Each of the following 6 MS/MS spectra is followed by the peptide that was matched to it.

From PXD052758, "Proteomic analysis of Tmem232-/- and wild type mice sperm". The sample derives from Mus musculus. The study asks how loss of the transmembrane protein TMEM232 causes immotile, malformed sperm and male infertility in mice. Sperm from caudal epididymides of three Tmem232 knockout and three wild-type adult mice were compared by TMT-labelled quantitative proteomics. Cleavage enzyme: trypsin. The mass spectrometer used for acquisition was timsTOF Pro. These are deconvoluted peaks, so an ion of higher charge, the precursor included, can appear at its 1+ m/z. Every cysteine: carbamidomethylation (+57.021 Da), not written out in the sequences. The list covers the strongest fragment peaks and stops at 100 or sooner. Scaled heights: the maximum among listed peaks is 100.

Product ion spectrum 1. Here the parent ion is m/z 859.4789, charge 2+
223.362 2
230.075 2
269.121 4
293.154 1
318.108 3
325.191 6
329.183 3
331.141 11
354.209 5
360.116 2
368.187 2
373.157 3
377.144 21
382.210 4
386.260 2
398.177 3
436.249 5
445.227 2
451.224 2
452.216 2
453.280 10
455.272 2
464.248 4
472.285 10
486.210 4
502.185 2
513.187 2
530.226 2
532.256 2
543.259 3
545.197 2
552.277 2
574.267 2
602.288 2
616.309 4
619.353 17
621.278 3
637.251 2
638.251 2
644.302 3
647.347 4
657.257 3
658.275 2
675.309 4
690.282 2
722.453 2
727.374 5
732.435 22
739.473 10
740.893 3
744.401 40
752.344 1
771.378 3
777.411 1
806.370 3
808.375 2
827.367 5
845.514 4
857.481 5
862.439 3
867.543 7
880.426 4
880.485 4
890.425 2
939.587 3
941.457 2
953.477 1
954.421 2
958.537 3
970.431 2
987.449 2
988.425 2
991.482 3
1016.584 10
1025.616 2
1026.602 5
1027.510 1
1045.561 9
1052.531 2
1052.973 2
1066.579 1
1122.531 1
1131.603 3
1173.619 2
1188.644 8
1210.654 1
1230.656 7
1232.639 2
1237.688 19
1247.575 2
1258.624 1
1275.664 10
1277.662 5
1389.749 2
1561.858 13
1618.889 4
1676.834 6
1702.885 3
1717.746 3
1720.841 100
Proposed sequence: VGPNLPDSAQPLQLLR (strong, 90%)
Matched intensity: 15%
Source protein: Protein chibby homolog 2 (Cby2, Q32MG2)
Residues: 342-357
Species: Mus musculus
Assignments: 739.473 -> y6, 867.543 -> y7, 1025.616 -> y9, 1237.688 -> y11, 619.353 -> y11++, 1561.858 -> y14, 1618.889 -> y15, 368.187 -> b4, 722.453 -> y6-NH3, 464.248 -> b5-NH3

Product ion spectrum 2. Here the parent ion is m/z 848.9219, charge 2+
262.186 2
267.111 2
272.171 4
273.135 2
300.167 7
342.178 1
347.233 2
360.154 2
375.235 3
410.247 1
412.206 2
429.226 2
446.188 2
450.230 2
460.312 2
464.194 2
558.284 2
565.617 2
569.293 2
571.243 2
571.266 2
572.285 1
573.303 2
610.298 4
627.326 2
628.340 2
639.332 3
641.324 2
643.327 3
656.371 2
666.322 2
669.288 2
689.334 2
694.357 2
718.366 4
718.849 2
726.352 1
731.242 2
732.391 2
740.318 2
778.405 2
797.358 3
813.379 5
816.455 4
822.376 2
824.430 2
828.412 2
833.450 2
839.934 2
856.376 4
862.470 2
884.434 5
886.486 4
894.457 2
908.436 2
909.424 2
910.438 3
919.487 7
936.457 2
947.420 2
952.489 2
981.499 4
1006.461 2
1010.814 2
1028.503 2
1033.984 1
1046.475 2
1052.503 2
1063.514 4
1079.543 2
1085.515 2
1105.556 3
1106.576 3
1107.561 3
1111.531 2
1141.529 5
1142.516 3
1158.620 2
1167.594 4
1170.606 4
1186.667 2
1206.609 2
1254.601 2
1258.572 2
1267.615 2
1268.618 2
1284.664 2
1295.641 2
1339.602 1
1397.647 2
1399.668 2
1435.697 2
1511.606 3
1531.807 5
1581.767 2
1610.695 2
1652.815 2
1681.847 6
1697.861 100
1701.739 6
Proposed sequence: WLETSQQTLNYWK (strong, 90%)
Matched intensity: 10%
Source protein: Nesprin-2 (Syne2, Q6ZWQ0)
Residues: 4945-4957
Species: Mus musculus
Assignments: 610.298 -> y4, 824.430 -> y6, 952.489 -> y7, 1167.594 -> y9, 1268.618 -> y10, 1397.647 -> y11, 300.167 -> b2, 1063.514 -> y8-NH3, 856.376 -> b7-NH3, 272.171 -> a2

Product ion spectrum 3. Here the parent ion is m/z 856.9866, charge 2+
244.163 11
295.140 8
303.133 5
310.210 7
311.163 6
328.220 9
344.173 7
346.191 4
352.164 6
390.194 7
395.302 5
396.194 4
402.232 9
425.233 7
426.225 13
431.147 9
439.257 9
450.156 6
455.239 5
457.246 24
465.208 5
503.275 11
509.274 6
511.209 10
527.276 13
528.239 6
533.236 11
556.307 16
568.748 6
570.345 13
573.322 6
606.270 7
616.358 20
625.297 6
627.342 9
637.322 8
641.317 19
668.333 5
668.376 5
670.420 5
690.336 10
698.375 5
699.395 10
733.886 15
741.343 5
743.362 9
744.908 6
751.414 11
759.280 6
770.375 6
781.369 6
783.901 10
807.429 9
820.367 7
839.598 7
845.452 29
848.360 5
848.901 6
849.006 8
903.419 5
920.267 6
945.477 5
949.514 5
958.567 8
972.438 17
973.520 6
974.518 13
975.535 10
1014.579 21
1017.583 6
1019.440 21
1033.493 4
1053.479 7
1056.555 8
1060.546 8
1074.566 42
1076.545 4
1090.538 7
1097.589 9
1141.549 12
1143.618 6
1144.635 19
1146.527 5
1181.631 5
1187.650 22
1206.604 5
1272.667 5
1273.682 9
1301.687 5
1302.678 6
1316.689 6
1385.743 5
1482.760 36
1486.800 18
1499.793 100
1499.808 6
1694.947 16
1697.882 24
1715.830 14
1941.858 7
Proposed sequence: IITLEEGDLILTGTPK (strong, 90%)
Matched intensity: 14%
Source protein: Oxaloacetate tautomerase FAHD1, mitochondrial (Fahd1, Q8R0F8)
Residues: 176-191
Species: Mus musculus
Assignments: 244.163 -> y2, 402.232 -> y4, 503.275 -> y5, 616.358 -> y6, 1014.579 -> y10, 1143.618 -> y11, 1272.667 -> y12, 1385.743 -> y13, 1486.800 -> y14, 328.220 -> b3, 570.345 -> b5, 699.395 -> b6, 1097.589 -> b10, 310.210 -> b3-H2O

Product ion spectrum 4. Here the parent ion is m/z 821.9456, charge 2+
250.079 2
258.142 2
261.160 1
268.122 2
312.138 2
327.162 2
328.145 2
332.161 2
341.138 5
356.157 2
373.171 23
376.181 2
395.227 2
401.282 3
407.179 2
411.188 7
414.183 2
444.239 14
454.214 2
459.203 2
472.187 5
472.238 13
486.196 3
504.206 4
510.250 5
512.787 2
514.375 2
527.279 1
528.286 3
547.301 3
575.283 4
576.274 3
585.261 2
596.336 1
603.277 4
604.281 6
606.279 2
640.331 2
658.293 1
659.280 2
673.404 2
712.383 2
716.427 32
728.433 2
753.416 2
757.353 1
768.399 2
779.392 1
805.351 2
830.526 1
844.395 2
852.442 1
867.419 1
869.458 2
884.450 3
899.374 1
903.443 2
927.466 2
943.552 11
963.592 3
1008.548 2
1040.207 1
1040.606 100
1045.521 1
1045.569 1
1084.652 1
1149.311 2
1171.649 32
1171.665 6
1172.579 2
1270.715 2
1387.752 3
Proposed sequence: SGLDVMPNISDILLR (very strong, 99%)
Matched intensity: 62%
Source protein: Inositol 1,4,5-triphosphate receptor associated 1 (Irag1, Q9WUX5)
Residues: 485-499
Species: Mus musculus
Assignments: 401.282 -> y3, 514.375 -> y4, 716.427 -> y6, 943.552 -> y8, 1040.606 -> y9, 1171.649 -> y10, 1270.715 -> y11, 258.142 -> b3, 373.171 -> b4, 472.238 -> b5, 603.277 -> b6, 927.466 -> b9, 585.261 -> b6-H2O, 575.283 -> a6, 640.331 -> int. PNISDI

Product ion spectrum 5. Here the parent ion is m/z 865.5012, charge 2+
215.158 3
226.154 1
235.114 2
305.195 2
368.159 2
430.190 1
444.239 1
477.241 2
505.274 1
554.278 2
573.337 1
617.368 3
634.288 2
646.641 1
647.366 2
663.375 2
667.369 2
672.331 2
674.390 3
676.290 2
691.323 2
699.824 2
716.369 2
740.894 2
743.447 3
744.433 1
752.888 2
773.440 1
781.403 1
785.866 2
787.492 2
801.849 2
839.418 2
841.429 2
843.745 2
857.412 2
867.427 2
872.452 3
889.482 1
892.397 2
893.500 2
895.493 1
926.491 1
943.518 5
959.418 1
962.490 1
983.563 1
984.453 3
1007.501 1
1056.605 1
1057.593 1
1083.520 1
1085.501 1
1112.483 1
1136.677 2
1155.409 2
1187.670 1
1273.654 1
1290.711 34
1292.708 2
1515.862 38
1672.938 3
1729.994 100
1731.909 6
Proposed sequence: TLPKPHLEAIVENLR (strong, 90%)
Matched intensity: 66%
Source protein: ATP-dependent 6-phosphofructokinase, liver type (Pfkl, P12382)
Residues: 471-485
Species: Mus musculus
Assignments: 743.447 -> y6, 943.518 -> y8, 1056.605 -> y9, 1290.711 -> y11, 1515.862 -> y13, 674.390 -> b6, 787.492 -> b7, 926.491 -> y8-NH3, 1729.994 -> precursor

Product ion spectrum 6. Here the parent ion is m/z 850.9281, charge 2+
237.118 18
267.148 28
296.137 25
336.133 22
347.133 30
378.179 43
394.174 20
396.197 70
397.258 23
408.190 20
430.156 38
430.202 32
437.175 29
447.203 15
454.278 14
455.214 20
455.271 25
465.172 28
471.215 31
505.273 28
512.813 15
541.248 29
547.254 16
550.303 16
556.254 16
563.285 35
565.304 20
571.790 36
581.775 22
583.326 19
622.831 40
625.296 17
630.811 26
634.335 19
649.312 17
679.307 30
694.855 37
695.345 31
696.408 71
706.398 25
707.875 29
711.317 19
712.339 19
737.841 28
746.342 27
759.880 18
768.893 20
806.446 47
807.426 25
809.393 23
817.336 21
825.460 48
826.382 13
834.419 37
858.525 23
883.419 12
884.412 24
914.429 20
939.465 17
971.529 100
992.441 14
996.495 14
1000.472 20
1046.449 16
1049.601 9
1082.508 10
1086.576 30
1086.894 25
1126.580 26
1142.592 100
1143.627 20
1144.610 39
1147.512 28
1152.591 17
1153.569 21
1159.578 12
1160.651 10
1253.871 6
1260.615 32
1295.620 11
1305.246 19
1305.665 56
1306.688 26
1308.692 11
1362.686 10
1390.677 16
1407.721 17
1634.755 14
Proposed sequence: FFTYGNFQLEGHLK (very strong, 99%)
Matched intensity: 36%
Source protein: Presequence protease, mitochondrial (Pitrm1, Q8K411)
Residues: 265-278
Species: Mus musculus
Assignments: 397.258 -> y3, 454.278 -> y4, 583.326 -> y5, 696.408 -> y6, 971.529 -> y8, 1142.592 -> y10, 571.790 -> y10++, 1305.665 -> y11, 396.197 -> b3, 565.304 -> y5-H2O, 806.446 -> y7-H2O, 807.426 -> y7-NH3, 563.285 -> y10-NH3++, 694.855 -> y12-H2O++, 695.345 -> y12-NH3++, 768.893 -> y13-NH3++, 378.179 -> b3-H2O, 541.248 -> b4-H2O, 712.339 -> b12-H2O++, 267.148 -> a2, 447.203 -> int. GNFQ